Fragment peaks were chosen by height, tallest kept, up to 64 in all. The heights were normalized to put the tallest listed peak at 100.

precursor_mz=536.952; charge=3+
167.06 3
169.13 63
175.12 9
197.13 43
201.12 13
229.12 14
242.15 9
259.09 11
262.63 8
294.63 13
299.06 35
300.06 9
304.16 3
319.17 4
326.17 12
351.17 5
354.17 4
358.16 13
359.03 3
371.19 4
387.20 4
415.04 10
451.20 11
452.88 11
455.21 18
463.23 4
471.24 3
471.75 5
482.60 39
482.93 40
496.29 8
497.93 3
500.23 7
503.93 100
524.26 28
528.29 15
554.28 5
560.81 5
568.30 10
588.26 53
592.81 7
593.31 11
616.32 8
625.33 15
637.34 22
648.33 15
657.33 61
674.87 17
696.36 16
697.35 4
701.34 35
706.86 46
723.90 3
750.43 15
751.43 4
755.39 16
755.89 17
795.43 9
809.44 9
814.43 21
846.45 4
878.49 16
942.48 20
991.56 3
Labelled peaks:
m/z 175.12: y1 +R
m/z 304.16: y2 +E
m/z 451.20: y3 +M[Oxidation]
m/z 588.26: y4 +H
m/z 294.63: y4 2+
m/z 701.34: y5 +I
m/z 351.17: y5 2+
m/z 814.43: y6 +I
m/z 942.48: y7 +Q
m/z 471.75: y7 2+
m/z 528.29: y8 2+ +I
m/z 592.81: y9 2+ +E
m/z 657.33: y10 2+ +E
m/z 706.86: y11 2+ +V
m/z 755.39: y12 2+ +P
m/z 503.93: y12 3+
m/z 197.13: b2 +VP
m/z 554.28: b5 +VEE
m/z 795.43: b7 +IQ
m/z 387.20: y3-CH4SO
m/z 524.26: y4-CH4SO
m/z 262.63: y4-CH4SO 2+
m/z 637.34: y5-CH4SO
m/z 319.17: y5-CH4SO 2+
m/z 878.49: y7-CH4SO
m/z 463.23: y7-NH3 2+
m/z 991.56: y8-CH4SO
m/z 496.29: y8-CH4SO 2+
m/z 560.81: y9-CH4SO 2+
m/z 625.33: y10-CH4SO 2+
m/z 648.33: y10-H2O 2+
m/z 674.87: y11-CH4SO 2+
m/z 169.13: a2
m/z 201.12: int VE-CO
m/z 229.12: int VE
m/z 242.15: int IQ
m/z 259.09: int EE
m/z 326.17: int PVE
m/z 358.16: int VEE
m/z 371.19: int EIQ
m/z 455.21: int PVEE
m/z 471.24: int VEEI
m/z 568.30: int PVEEI
m/z 696.36: int PVEEIQ
m/z 755.89: y12 2+ M+1
Matches:
1. VPVEEIQIIHM[Oxidation]ER (confident)
Modifications: oxidation on M11
Explained intensity: 79%
Bonds covered: 12 of 12
From protein: Protein DDI1 homolog 1 (DDI1, Q8WTU0)
Organism: Homo sapiens
Observed mass: 1607.834 Da

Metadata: organism=Homo sapiens. Digestion protease: trypsin. The method of fragmentation was HCD.